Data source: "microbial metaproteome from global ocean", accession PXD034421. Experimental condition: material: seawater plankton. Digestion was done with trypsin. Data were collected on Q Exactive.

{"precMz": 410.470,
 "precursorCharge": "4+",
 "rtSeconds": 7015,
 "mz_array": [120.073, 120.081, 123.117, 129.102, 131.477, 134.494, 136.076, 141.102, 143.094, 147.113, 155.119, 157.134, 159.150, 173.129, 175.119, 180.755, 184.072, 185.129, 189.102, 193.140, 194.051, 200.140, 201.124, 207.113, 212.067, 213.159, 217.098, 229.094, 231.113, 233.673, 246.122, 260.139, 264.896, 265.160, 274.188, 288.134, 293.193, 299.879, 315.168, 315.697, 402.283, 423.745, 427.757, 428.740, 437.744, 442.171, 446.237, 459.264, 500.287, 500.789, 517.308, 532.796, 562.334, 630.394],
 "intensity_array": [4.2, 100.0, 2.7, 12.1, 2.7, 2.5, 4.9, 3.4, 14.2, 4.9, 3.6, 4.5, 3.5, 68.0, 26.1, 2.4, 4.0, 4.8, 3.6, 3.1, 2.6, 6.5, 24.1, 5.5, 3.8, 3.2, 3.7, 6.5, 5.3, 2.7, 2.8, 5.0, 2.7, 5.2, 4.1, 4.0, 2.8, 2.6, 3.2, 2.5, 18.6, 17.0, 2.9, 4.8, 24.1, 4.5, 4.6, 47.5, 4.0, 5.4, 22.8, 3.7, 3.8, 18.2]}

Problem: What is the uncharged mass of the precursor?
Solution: Subtract 1.00728 from the m/z and multiply the result by 4: 1637.851 Da.

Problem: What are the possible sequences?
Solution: SLNNQFASFIDKVR (confidence 0.99)

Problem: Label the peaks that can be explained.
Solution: 120.081 [immonium F]; 173.129 [a2]; 459.264 [y8-H2O 2+]; 175.119 [y1]; 201.124 [b2]; 517.308 [y4]; 402.283 [y3]; 630.394 [y5]; 423.745 [y7-H2O 2+]; 229.094 [int NN]; 274.188 [y2]; 500.287 [y4-NH3]; 532.796 [y9-H2O 2+]; 315.168 [b3]; 315.697 [y5 2+]

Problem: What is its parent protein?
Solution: Keratin, type II cytoskeletal 1 (KRT1, P04264, Homo sapiens), residues 186 to 199.

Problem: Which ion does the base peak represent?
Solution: The ion observed at m/z 120.081 is immonium F. It represents the immonium ion of phenylalanine.